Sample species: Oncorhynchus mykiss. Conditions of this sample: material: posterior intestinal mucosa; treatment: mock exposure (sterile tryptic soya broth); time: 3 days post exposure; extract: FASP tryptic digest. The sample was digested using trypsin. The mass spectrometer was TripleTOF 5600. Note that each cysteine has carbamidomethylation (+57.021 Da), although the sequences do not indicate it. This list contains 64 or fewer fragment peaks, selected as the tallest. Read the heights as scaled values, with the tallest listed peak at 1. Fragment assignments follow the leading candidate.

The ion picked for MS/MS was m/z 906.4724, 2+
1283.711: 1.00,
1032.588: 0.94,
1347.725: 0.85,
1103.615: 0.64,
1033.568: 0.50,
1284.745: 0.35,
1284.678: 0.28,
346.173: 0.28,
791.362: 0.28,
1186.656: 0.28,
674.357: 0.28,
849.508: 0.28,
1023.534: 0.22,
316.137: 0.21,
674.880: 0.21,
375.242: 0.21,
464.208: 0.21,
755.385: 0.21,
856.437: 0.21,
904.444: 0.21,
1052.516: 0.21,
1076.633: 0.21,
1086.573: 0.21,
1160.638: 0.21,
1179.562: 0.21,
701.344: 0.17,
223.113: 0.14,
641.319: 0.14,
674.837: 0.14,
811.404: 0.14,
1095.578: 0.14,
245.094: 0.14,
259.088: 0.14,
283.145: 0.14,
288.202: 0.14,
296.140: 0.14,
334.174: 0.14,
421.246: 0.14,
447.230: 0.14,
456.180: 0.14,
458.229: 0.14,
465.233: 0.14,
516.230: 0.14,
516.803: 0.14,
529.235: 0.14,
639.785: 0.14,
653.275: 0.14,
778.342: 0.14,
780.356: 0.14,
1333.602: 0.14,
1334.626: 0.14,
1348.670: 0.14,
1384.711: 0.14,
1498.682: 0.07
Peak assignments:
288.202  y2
375.242  y3
1032.588  y9
516.803  y9²⁺
1103.615  y10
1347.725  y12
674.357  y12²⁺
465.233  b4
780.356  b7
1086.573  y10-NH3
1186.656  y11-CH4SO
1283.711  y12-CH4SO
346.173  b3-H2O
447.230  b4-H2O
Leading candidate: VTYTPM[+15.9949]APGNYLISIR [0.90]
Modifications: oxidation on M6
Chemical formula: C82H130N20O24S
Precursor mass error: +0.8 ppm
Share of listed intensity explained: 42%
Cleavages seen: 5 of 15
Protein: Filamin A (flna, A0A8C7P4Z3)
Location: 2433-2448
Taxon: Oncorhynchus mykiss
Neutral mass: 1810.930 Da
Order not fixed by the main ion series: V1-T4, P5-M6, P8-I13, I15-R16